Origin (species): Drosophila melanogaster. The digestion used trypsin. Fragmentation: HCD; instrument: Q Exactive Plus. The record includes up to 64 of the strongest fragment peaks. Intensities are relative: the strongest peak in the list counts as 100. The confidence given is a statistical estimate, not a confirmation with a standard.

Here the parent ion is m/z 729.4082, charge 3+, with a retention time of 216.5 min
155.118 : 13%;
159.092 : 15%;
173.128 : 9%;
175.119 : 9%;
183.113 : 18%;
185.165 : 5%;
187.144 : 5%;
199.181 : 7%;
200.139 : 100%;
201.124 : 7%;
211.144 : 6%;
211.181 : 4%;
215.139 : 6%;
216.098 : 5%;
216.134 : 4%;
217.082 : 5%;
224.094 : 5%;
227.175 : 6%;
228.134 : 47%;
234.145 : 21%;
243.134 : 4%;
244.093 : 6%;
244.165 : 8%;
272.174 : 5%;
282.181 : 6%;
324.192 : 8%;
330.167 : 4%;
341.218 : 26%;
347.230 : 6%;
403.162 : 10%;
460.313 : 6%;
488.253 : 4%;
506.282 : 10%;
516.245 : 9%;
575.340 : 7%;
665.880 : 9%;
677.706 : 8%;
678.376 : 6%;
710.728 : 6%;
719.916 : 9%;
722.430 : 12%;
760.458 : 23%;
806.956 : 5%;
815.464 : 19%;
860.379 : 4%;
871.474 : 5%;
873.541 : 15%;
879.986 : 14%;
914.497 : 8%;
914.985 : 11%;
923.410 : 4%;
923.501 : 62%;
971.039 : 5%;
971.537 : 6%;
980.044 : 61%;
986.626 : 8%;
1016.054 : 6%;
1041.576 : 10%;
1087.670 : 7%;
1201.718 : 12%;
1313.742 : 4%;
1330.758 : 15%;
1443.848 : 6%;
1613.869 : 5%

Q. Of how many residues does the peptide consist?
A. 19 residues long.

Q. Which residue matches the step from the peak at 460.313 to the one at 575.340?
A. The residue matching the gap of 115.027 is aspartate (D), residue mass 115.027.

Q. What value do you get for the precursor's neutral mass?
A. Mass (neutral) 2185.203 Da, computed as (m/z − 1.00728) × 3.

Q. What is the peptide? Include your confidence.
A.
  NLLSEWLENTLLGKDLLSK - 99%

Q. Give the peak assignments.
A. 200.139 (a2), 923.501 (y16²⁺), 980.044 (y17²⁺), 228.134 (b2), 341.218 (b3), 760.458 (y7), 234.145 (y2), 815.464 (y14²⁺), 183.113 (int. LS-H2O), 1330.758 (y12), 159.092 (imm W), 873.541 (y8), 879.986 (y15²⁺), 1201.718 (y11), 722.430 (y13²⁺), 914.985 (y16-NH3²⁺), 403.162 (int. SEW), 665.880 (y12²⁺), 516.245 (int. LSEW), 173.128 (int. LS-CO), 914.497 (y16-H2O²⁺), 986.626 (y9), 324.192 (b3-NH3), 199.181 (int. LL-CO), 1087.670 (y10), 201.124 (int. LS), 575.340 (y5), 460.313 (y4), 227.175 (int. LL), 1443.848 (y13), 971.537 (y17-NH3²⁺), 347.230 (y3), 244.093 (int. EN), 215.139 (int. TL), 187.144 (int. TL-CO), 871.474 (y15-NH3²⁺), 216.098 (int. NT), 806.956 (y14-NH3²⁺), 217.082 (int. SE), 971.039 (y17-H2O²⁺), 243.134 (int. LE), 216.134 (y2-H2O), 1313.742 (y12-NH3), 330.167 (int. LSE)

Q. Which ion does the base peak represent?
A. Ion: a2. m/z: 200.139. Corresponds to the first 2 residues (NL), charge 1+, minus CO.